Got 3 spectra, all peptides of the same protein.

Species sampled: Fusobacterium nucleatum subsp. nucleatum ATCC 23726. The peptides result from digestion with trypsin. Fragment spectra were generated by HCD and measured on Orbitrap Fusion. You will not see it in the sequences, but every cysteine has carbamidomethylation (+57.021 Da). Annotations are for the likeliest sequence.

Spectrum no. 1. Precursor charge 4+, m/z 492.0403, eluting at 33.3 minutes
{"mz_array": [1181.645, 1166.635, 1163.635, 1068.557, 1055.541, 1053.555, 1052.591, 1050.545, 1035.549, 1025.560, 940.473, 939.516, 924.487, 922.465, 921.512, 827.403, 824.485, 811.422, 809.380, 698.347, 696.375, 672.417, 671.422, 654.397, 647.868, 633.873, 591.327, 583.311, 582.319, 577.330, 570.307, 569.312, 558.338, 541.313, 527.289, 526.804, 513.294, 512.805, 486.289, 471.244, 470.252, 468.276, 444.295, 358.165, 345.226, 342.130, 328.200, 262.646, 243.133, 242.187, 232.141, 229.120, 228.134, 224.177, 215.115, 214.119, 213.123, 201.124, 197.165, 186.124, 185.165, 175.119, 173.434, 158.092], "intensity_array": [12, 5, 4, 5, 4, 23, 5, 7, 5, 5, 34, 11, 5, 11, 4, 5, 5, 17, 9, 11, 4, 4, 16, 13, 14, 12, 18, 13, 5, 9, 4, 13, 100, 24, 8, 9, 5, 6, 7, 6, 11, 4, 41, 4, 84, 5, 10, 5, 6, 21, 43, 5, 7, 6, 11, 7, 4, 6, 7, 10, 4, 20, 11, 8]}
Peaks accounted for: 175.119 [y1 +R], 232.141 [y2 +G], 345.226 [y3 +L], 444.295 [y4 +V], 558.338 [y5 +N], 671.422 [y6 +I], 242.187 [b2 +KL], 583.311 [b5 +PED], 824.485 [b7 +KL], 939.516 [b8 +D], 526.804 [b9++ +I], 1181.645 [b10 +E], 591.327 [b10++], 647.868 [b11++ +I], 158.092 [y1-NH3], 215.115 [y2-NH3], 328.200 [y3-NH3], 541.313 [y5-NH3], 654.397 [y6-NH3], 224.177 [b2-H2O], 921.512 [b8-H2O], 1163.635 [b10-H2O], 582.319 [b10-H2O++], 186.124 [internal NV-CO], 201.124 [internal LD-CO], 214.119 [internal NV], 228.134 [internal IN], 229.120 [internal LD], 243.133 [internal IE], 342.130 [internal PED], 471.244 [internal LDIE]
Best match: KLPEDKLDIEIINVLGR - very likely; alternatively KLPEDKLDIELINVLGR - long shot

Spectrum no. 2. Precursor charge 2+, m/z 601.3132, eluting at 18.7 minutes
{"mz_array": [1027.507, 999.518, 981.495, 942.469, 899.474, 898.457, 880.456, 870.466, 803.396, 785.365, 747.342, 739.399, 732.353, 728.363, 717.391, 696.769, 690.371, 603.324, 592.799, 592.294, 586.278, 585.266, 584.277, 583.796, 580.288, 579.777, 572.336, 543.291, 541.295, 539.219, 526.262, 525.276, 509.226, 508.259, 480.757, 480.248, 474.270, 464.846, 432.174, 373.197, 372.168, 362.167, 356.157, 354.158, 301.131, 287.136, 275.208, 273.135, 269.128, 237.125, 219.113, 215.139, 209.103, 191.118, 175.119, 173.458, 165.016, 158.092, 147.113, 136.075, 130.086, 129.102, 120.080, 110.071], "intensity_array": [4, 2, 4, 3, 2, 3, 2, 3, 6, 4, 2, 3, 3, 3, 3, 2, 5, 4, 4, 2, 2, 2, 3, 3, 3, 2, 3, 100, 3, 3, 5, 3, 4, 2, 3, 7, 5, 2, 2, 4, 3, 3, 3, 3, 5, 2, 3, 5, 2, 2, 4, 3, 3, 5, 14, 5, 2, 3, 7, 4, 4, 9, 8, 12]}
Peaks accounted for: 175.119 [y1 +R], 474.270 [y4 +GLE], 732.353 [y6 +EE], 803.396 [y7 +A], 480.248 [y8++ +R], 728.363 [b6], 785.365 [b7 +G], 898.457 [b8 +L], 1027.507 [b9 +E], 158.092 [y1-NH3], 287.136 [y2-NH3], 586.278 [y5-NH3], 942.469 [y8-NH3], 880.456 [b8-H2O], 215.139 [a2], 870.466 [a8], 999.518 [a9], 592.799 [precursor-NH3++]
Best match: LERAEEGLER - near certain

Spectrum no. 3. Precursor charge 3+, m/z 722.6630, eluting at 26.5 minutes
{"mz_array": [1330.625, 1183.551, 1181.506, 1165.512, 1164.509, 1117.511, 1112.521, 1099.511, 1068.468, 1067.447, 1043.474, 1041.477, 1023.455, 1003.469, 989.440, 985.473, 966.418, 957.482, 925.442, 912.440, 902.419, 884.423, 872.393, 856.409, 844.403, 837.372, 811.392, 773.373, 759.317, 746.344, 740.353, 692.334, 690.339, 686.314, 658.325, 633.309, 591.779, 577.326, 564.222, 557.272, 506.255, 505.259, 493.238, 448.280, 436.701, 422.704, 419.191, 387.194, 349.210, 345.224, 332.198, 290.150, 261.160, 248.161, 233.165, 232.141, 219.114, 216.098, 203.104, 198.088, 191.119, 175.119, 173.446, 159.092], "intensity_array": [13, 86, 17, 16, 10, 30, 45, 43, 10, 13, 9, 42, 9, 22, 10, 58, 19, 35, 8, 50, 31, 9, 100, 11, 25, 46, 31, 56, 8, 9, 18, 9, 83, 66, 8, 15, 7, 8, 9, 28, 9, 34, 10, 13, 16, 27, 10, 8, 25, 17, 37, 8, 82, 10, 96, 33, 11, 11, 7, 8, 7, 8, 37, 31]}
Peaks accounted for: 175.119 [y1 +R], 232.141 [y2 +G], 345.224 [y3 +L], 505.259 [y4 +C], 633.309 [y5 +Q], 690.339 [y6 +G], 837.372 [y7 +M(ox)], 419.191 [y7++], 966.418 [y8 +E], 1067.447 [y9 +T], 1181.506 [y10 +N], 557.272 [b5], 686.314 [b6 +E], 872.393 [b7 +W], 436.701 [b7++], 985.473 [b8 +L], 493.238 [b8++], 1099.511 [b9 +N], 773.373 [y7-CH4SO], 387.194 [y7-CH4SO++], 902.419 [y8-CH4SO], 1003.469 [y9-CH4SO], 1117.511 [y10-CH4SO], 989.440 [y16-H2O++], 1183.551 [b10-NH3], 591.779 [b10-H2O++], 844.403 [a7], 957.482 [a8], 198.088 [internal NT-H2O], 216.098 [internal NT], 159.092 [W immonium]
Best match: LGRDDEWLNTEM(ox)GQCLGR - near certain

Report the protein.
Tetratricopeptide repeat protein (HMPREF0397_0107, D5RA72).

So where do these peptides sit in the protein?
KLPEDKLDIEIINVLGR (27-43), LGRDDEWLNTEMGQCLGR (103-120), LERAEEGLER (121-130).

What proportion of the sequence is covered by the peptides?
Covered residues: 45/345 (13%).